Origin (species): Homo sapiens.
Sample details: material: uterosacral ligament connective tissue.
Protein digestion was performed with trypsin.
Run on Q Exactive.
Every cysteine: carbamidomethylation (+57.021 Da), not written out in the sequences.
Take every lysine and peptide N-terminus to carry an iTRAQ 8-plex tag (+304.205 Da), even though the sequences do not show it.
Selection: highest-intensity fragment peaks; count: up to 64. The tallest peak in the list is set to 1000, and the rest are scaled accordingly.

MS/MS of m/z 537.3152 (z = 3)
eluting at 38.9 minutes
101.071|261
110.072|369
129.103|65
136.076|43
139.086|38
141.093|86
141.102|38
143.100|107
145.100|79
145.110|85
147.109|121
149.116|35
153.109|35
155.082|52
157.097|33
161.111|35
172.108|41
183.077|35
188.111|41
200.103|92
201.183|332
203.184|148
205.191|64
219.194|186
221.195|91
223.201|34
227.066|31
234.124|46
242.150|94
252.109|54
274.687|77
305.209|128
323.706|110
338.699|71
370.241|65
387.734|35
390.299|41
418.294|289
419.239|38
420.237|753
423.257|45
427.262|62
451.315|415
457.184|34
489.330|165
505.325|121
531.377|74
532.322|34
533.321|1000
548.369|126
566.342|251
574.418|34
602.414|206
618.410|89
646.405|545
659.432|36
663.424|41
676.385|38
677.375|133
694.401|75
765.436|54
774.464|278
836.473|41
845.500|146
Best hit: DLLQAAQDK - secure, 99%
Chemical formula: C56[13C]14H120N18[15N]2O22 | Cleavages seen: 8 of 8 | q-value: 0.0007 | Species: Homo sapiens | Order taken from the database: none
Peak annotations:
101.071|261 (immonium Q)
110.072|369 (?)
129.103|65 (?)
136.076|43 (?)
139.086|38 (?)
141.093|86 (?)
141.102|38 (?)
143.100|107 (?)
145.100|79 (?)
145.110|85 (?)
147.109|121 (?)
149.116|35 (?)
153.109|35 (?)
155.082|52 (?)
157.097|33 (?)
161.111|35 (?)
172.108|41 (int. QA-CO)
183.077|35 (?)
188.111|41 (?)
200.103|92 (int. QA)
201.183|332 (?)
203.184|148 (?)
205.191|64 (?)
219.194|186 (?)
221.195|91 (?)
223.201|34 (?)
227.066|31 (?)
234.124|46 (?)
242.150|94 (int. LQ)
252.109|54 (?)
274.687|77 (?)
305.209|128 (tag ion)
323.706|110 (?)
338.699|71 (y3-H2O++)
370.241|65 (?)
387.734|35 (?)
390.299|41 (?)
418.294|289 (?)
419.239|38 (?)
420.237|753 (b1)
423.257|45 (?)
427.262|62 (?)
451.315|415 (y1)
457.184|34 (?)
489.330|165 (?)
505.325|121 (a2)
531.377|74 (?)
532.322|34 (?)
533.321|1000 (b2)
548.369|126 (?)
566.342|251 (y2)
574.418|34 (?)
602.414|206 (?)
618.410|89 (a3)
646.405|545 (b3)
659.432|36 (?)
663.424|41 (?)
676.385|38 (y3-H2O)
677.375|133 (y3-NH3)
694.401|75 (y3)
765.436|54 (y4)
774.464|278 (b4)
836.473|41 (y5)
845.500|146 (b5)